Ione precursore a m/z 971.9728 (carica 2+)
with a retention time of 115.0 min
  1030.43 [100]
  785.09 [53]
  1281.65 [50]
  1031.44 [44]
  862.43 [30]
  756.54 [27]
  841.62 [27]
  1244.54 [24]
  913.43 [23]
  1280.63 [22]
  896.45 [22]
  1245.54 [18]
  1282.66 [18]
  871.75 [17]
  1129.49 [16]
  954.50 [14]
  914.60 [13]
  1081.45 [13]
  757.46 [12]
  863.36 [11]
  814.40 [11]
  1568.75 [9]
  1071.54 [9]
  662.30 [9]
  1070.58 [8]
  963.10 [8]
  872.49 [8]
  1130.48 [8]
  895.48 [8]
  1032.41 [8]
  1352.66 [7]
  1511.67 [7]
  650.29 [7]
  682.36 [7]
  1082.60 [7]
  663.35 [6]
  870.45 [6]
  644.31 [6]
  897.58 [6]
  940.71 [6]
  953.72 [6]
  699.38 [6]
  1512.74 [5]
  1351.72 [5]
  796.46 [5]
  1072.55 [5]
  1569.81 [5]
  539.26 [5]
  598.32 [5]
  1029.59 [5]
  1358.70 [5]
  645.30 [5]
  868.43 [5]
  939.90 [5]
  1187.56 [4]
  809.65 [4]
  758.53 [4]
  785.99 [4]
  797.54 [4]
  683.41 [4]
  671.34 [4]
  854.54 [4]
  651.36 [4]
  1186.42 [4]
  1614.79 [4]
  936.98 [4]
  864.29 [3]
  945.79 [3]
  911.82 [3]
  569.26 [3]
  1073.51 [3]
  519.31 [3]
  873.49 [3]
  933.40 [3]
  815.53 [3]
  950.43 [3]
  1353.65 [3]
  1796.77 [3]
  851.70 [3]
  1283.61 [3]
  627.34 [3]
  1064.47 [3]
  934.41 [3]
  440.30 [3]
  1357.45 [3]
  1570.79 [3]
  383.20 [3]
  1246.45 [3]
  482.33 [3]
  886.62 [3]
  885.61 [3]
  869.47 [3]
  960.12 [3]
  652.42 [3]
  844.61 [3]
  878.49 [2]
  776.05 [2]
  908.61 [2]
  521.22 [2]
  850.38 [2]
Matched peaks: 519.31 = y5, 650.29 = y6 +M, 862.43 = y8 +PD, 933.40 = y9 +A, 1030.43 = y10 +P, 1129.49 = y11 +V, 1244.54 = y12 +D, 1511.67 = y15 +PGI, 756.54 = y15(2+), 1568.75 = y16 +G, 785.09 = y16(2+), 841.62 = y17(2+) +I, 699.38 = b7, 814.40 = b8 +D, 913.43 = b9 +V, 1081.45 = b11 +PA, 796.46 = b8-18, 895.48 = b9-18, 896.45 = b9-17, 671.34 = a7, 963.10 = p-18(2+), 651.36 = y6+i, 815.53 = b8+i, 863.36 = y8+i, 897.58 = b9-17+i, 914.60 = b9+i, 1031.44 = y10+i, 1082.60 = b11+i, 1130.48 = y11+i, 1245.54 = y12+i, 1512.74 = y15+i, 1569.81 = y16+i
Putative IDs:
1. (cam)-GFIGPGIDVPAPDMGTGER (0.60)
2. none of these (0.40)
Precursor neutral mass: 1941.931 Da

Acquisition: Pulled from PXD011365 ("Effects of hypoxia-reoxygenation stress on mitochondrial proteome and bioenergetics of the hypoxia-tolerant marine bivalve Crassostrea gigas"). The biological material was derived from Magallana gigas. Sample details: material: gill mitochondria; extract: phosphoprotein-enriched mitochondrial proteins. Enzyme used for proteolysis: trypsin. Fragmentation type: CID. Fragments were measured at unit resolution, so match them within 0.5 m/z.